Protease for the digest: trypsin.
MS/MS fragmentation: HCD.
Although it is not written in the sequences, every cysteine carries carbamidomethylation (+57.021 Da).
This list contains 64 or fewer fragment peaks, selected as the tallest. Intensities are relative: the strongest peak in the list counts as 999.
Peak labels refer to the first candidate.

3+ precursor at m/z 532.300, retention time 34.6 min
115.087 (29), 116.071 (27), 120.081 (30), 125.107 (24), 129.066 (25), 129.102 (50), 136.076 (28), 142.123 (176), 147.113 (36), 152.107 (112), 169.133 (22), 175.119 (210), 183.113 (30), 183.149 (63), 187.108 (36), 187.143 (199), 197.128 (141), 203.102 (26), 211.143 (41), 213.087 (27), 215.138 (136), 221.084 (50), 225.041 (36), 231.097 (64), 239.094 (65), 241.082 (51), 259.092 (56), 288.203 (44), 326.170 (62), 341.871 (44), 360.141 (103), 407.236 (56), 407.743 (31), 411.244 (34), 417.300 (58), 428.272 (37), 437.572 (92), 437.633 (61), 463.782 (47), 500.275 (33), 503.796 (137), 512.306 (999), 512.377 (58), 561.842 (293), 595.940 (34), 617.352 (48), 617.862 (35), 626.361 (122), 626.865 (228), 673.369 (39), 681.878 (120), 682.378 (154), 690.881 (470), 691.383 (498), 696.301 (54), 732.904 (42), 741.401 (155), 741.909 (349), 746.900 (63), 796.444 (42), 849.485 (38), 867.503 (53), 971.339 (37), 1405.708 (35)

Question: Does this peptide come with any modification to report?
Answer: No modifications to list.

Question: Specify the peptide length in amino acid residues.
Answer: 14 residues long.

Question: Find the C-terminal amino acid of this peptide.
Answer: Arginine (R)

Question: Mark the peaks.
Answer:
ion	m/z
y1 +R	175.119
y3 +PR	428.272
y7 2+	407.236
y8 2+ +L	463.782
y9 2+ +P	512.306
y10 2+ +V	561.842
y11 2+ +E	626.361
y12 2+ +E	690.881
y13 2+ +T	741.401
b2 +LT	215.138
y3-NH3	411.244
y7-NH3	796.444
y9-NH3 2+	503.796
y11-H2O 2+	617.352
y12-H2O 2+	681.878
b2-H2O	197.128
b3-H2O	326.170
a2	187.143
internal PL-CO	183.149
internal TE-CO	203.102
internal PL	211.143
internal TE-H2O	213.087
internal TE	231.097
internal EE-H2O	241.082
internal EE	259.092
internal TEE	360.141
y12-H2O 2+ isotope	682.378
y12 2+ isotope	691.383

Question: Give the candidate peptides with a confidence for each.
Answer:
1. LTEEVPLGQSIPRR | 0.99

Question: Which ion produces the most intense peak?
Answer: You are looking at y9 2+ at m/z 512.306, which corresponds to the last 9 residues (PLGQSIPRR), charge 2+.

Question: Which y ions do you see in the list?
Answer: y1, y3, y7, y8, y9, y10, y11, y12 and y13.

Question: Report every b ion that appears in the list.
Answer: b2.

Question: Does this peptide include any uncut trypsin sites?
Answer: 1 in total, after R13.